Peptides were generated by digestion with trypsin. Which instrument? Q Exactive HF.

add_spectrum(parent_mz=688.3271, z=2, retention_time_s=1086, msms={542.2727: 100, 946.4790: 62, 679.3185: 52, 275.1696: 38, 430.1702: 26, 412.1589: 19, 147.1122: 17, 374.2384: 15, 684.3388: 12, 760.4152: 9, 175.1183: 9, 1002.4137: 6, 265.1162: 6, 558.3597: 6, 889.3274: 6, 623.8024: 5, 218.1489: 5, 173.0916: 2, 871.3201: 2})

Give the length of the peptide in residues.
13 residues.

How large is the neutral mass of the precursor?
First m/z − 1.00728, then × 2: 1374.640 Da.

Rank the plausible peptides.
EYHGESDALVGAK, probability 0.99

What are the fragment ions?
147.1122 y(1) | 218.1489 y(2) | 275.1696 y(3) | 374.2384 y(4) | 558.3597 y(6) | 760.4152 y(8) | 946.4790 y(10) | 542.2727 y(11) 2+ | 623.8024 y(12) 2+ | 430.1702 b(3) | 889.3274 b(8) | 1002.4137 b(9) | 412.1589 b(3)-H2O | 871.3201 b(8)-H2O | 265.1162 a(2) | 679.3185 parent-H2O 2+

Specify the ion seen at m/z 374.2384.
At m/z 374.2384 the ion is y(4), which denotes the last 4 residues (VGAK), charge 1+.